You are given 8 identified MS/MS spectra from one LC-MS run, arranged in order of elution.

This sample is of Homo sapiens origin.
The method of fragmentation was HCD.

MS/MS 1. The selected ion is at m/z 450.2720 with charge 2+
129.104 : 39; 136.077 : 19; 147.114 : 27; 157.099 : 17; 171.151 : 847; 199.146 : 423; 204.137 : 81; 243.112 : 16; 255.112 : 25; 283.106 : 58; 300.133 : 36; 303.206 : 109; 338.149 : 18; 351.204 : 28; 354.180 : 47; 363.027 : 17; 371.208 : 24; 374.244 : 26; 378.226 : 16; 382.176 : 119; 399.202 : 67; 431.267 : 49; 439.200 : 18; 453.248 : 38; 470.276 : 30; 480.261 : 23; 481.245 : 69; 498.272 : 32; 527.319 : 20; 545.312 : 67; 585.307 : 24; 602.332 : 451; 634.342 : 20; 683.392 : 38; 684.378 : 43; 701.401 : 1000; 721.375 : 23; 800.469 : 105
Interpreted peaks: 147.114 (y1+ +K); 204.137 (y2+ +G); 303.206 (y3+ +V); 374.244 (y4+ +A); 431.267 (y5+ +G); 545.312 (y6+ +N); 602.332 (y7+ +G); 701.401 (y8+ +V); 351.204 (y8++); 800.469 (y9+ +V); 199.146 (b2+ +VV); 129.104 (y1-H2O+); 585.307 (y7-NH3+); 684.378 (y8-NH3+); 171.151 (a2+); 157.099 (VG internal); 243.112 (NGA internal); 300.133 (GNGA internal)
Hits:
- VVVGNGAVGK, high

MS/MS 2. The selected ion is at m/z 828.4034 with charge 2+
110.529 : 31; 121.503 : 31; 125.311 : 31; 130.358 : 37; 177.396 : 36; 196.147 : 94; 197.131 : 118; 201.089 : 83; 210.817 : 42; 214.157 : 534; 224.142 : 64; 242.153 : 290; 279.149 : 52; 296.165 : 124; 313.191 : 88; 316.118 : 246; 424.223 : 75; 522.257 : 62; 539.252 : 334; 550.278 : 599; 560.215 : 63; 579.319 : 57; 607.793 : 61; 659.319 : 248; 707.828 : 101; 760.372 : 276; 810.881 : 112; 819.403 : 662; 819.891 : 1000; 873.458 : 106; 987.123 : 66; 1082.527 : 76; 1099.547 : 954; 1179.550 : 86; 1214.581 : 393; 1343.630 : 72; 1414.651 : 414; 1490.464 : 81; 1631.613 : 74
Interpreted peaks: 522.257 (y5+); 659.319 (y6+ +H); 760.372 (y7+ +T); 873.458 (y8+ +L); 1099.547 (y10+ +PE); 550.278 (y10++); 1214.581 (y11+ +D); 607.793 (y11++); 1343.630 (y12+ +E); 1414.651 (y13+ +A); 707.828 (y13++); 242.153 (b2+ +QI); 313.191 (b3+ +A); 1082.527 (y10-NH3+); 224.142 (b2-H2O+); 296.165 (b3-NH3+); 424.223 (b4-H2O+); 539.252 (b5-H2O+); 214.157 (a2+); 819.403 (precursor-H2O++); 819.891 (precursor-NH3++); 201.089 (AE internal); 316.118 (AED internal)
Hits:
- QIAEDPELTHSSSNK, high

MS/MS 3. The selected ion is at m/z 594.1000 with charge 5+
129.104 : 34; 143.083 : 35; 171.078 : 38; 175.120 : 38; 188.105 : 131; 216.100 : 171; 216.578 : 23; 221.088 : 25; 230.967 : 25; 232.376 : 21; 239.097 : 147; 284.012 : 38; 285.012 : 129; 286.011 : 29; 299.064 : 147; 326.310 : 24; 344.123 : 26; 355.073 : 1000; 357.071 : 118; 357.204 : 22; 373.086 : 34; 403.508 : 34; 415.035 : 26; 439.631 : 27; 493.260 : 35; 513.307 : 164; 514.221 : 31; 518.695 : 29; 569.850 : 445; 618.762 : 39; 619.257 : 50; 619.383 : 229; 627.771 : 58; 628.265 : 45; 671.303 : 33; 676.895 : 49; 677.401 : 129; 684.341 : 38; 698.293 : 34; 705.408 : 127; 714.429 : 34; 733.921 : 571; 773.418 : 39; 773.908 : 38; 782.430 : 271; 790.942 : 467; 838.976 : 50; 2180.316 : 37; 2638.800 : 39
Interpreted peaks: 175.120 (y1+ +R); 513.307 (y8++); 569.850 (y9++ +I); 619.383 (y10++ +V); 676.895 (y11++ +D); 705.408 (y12++ +G); 733.921 (y13++ +G); 790.942 (y14++ +N); 216.100 (b2+ +NT); 514.221 (b11++); 782.430 (y14-NH3++); 838.976 (y15-NH3++); 627.771 (b14-H2O++); 188.105 (a2+); 344.123 (NGGD internal); 677.401 (y11++ isotope)
Hits:
- NTSGGSHSGQNSGTLNGGDVINLRPNKQR via the M+1 peak, fairly high

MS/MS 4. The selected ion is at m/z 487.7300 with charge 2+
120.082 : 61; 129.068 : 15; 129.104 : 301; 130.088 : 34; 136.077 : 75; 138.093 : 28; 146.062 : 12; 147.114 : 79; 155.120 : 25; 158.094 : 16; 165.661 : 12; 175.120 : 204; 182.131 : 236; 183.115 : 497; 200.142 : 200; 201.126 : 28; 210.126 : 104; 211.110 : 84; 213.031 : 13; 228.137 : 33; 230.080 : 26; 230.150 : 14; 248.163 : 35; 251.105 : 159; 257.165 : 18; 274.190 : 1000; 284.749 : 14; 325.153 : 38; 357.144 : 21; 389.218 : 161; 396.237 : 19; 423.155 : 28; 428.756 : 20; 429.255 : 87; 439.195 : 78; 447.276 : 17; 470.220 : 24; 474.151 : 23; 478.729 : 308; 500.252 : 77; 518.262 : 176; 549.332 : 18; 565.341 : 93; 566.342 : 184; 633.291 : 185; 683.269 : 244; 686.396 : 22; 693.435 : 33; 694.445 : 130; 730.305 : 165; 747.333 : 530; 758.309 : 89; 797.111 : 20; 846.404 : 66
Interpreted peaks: 175.120 (y1+ +R); 274.190 (y2+ +V); 389.218 (y3+ +D); 518.262 (y4+ +E); 633.291 (y5+ +D); 747.333 (y6+ +N); 846.404 (y7+ +V); 228.137 (b2+ +QV); 158.094 (y1-NH3+); 257.165 (y2-NH3+); 500.252 (y4-H2O+); 730.305 (y6-NH3+); 210.126 (b2-H2O+); 211.110 (b2-NH3+); 325.153 (b3-NH3+); 439.195 (b4-H2O+); 683.269 (b6-H2O+); 200.142 (a2+); 478.729 (precursor-H2O++); 230.080 (ND internal); 474.151 (NDED internal)
Hits:
- QVNDEDVR, fairly high

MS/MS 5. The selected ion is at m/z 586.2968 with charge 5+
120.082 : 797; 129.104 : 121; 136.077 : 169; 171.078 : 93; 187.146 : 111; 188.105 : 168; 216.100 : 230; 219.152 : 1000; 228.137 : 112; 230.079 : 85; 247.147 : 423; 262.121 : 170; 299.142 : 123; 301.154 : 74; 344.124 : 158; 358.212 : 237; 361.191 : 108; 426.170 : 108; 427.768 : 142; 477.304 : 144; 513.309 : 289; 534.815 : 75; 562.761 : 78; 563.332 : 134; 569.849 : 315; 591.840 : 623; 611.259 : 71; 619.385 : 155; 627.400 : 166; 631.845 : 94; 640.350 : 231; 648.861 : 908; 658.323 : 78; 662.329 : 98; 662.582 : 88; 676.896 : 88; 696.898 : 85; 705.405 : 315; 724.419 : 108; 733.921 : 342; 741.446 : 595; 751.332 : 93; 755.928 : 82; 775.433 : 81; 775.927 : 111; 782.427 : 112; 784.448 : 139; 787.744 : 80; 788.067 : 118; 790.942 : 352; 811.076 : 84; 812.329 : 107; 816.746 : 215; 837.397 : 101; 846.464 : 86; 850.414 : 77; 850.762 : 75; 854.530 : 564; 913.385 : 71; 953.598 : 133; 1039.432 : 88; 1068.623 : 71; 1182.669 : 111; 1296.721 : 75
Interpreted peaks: 358.212 (y3+ +PNK); 627.400 (y5+ +LR); 741.446 (y6+ +N); 854.530 (y7+ +I); 427.768 (y7++); 953.598 (y8+ +V); 477.304 (y8++); 1068.623 (y9+ +D); 534.815 (y9++); 563.332 (y10++ +G); 1182.669 (y11+ +G); 591.840 (y11++); 1296.721 (y12+ +N); 648.861 (y12++); 705.405 (y13++ +L); 755.928 (y14++ +T); 247.147 (b2+ +VF); 361.191 (b3+ +N); 129.104 (y1-H2O+); 724.419 (y6-NH3+); 640.350 (y12-NH3++); 696.898 (y13-NH3++); 775.433 (y15-H2O++); 775.927 (y15-NH3++); 751.332 (b16-NH3++); 219.152 (a2+); 188.105 (NT-CO internal); 216.100 (NT internal); 228.137 (LN internal); 230.079 (GGD internal); 262.121 (FN internal); 344.124 (NGGD internal); 120.082 (F immonium)
Hits:
- VFNTSGGSHSGQNSGTLNGGDVINLRPNK, fairly high

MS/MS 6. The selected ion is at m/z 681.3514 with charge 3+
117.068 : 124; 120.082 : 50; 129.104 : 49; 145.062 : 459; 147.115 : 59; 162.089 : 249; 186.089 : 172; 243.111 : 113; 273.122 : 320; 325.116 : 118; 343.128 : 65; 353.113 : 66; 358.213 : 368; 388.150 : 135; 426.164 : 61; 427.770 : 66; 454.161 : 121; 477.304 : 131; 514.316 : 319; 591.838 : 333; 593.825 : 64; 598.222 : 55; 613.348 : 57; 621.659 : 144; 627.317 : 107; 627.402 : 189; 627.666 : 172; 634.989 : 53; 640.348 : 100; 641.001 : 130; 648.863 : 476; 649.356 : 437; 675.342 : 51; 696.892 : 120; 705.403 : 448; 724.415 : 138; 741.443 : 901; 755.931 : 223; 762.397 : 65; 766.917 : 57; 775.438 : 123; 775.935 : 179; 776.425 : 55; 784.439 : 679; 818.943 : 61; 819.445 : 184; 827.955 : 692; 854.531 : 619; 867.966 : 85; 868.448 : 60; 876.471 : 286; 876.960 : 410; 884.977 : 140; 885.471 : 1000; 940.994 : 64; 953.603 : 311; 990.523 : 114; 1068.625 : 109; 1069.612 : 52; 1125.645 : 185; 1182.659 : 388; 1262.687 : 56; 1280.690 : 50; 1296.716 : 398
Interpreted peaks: 147.115 (y1+ +K); 358.213 (y3+ +PN); 514.316 (y4+ +R); 627.402 (y5+ +L); 741.443 (y6+ +N); 854.531 (y7+ +I); 427.770 (y7++); 953.603 (y8+ +V); 477.304 (y8++); 1068.625 (y9+ +D); 1125.645 (y10+ +G); 1182.659 (y11+ +G); 591.838 (y11++); 1296.716 (y12+ +N); 648.863 (y12++); 705.403 (y13++ +L); 755.931 (y14++ +T); 784.439 (y15++ +G); 827.955 (y16++ +S); 885.471 (y17++ +N[+0.9840]); 145.062 (b2+ +SG); 273.122 (b3+ +Q); 388.150 (b4+ +N[+0.9840]); 129.104 (y1-H2O+); 724.415 (y6-NH3+); 640.348 (y12-NH3++); 696.892 (y13-NH3++); 775.438 (y15-H2O++); 775.935 (y15-NH3++); 818.943 (y16-H2O++); 819.445 (y16-NH3++); 876.471 (y17-H2O++); 876.960 (y17-NH3++); 940.994 (y18-NH3++); 117.068 (a2+); 675.342 (precursor-H2O+++); 186.089 (GQ internal)
Hits:
- SGQN[+0.9840]SGTLNGGDVINLRPNK, fairly high

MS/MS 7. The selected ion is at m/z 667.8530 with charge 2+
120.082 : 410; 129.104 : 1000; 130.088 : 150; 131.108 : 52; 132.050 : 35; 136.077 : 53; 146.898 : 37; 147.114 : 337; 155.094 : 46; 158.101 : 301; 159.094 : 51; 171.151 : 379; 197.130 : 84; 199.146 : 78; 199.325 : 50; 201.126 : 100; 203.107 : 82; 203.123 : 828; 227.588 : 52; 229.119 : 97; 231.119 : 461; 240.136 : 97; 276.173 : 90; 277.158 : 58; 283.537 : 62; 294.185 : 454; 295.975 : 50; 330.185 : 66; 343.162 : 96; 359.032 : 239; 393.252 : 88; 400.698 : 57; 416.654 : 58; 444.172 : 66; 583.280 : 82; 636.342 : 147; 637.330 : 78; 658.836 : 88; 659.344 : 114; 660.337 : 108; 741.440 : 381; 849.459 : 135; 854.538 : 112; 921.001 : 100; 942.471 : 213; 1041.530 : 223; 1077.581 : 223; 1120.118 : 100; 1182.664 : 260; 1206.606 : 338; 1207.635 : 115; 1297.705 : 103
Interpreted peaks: 147.114 (y1+ +K); 294.185 (y2+ +F); 393.252 (y3+ +V); 636.342 (y5+ +NE); 849.459 (y7+ +NV); 1077.581 (y9+ +DL); 1206.606 (y10+ +E); 942.471 (b8+); 1041.530 (b9+ +V); 129.104 (y1-H2O+); 130.088 (y1-NH3+); 276.173 (y2-H2O+); 277.158 (y2-NH3+); 240.136 (b2-H2O+); 583.280 (b5-NH3+); 659.344 (precursor-NH3++); 120.082 (F immonium)
Hits:
- KEDLNVNEVFK, high

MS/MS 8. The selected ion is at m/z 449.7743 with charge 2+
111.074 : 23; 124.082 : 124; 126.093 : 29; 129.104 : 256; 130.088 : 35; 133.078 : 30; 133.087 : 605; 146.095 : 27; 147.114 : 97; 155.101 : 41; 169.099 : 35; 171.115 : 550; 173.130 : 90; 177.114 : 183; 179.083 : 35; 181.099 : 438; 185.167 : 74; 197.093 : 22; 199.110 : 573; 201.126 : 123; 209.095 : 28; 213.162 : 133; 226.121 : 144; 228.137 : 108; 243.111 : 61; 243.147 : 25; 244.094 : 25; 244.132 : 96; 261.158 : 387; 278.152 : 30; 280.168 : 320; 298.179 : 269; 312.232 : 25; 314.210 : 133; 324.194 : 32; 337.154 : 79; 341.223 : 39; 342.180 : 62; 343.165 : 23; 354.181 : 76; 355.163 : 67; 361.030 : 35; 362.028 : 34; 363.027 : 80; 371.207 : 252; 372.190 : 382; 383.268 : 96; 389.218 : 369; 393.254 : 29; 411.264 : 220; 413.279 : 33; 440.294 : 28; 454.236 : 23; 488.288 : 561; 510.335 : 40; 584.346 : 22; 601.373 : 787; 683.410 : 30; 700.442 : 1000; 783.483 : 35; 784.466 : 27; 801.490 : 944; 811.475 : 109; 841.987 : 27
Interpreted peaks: 147.114 (y1+ +K); 261.158 (y2+ +N); 389.218 (y3+ +Q); 488.288 (y4+ +V); 601.373 (y5+ +L); 700.442 (y6+ +V); 801.490 (y7+ +T); 199.110 (b2+ +PT); 298.179 (b3+ +V); 411.264 (b4+ +L); 510.335 (b5+ +V); 129.104 (y1-H2O+); 130.088 (y1-NH3+); 243.147 (y2-H2O+); 244.132 (y2-NH3+); 371.207 (y3-H2O+); 372.190 (y3-NH3+); 584.346 (y5-NH3+); 683.410 (y6-NH3+); 783.483 (y7-H2O+); 784.466 (y7-NH3+); 181.099 (b2-H2O+); 280.168 (b3-H2O+); 393.254 (b4-H2O+); 171.115 (a2+); 383.268 (a4+); 173.130 (TV-CO internal); 185.167 (VL-CO internal); 201.126 (TV internal); 213.162 (VL internal); 228.137 (VQ internal); 243.111 (QN internal); 312.232 (VLV internal); 314.210 (TVL internal); 341.223 (LVQ internal); 342.180 (VQN internal); 413.279 (TVLV internal); 440.294 (VLVQ internal)
Hits:
- PTVLVQNK, high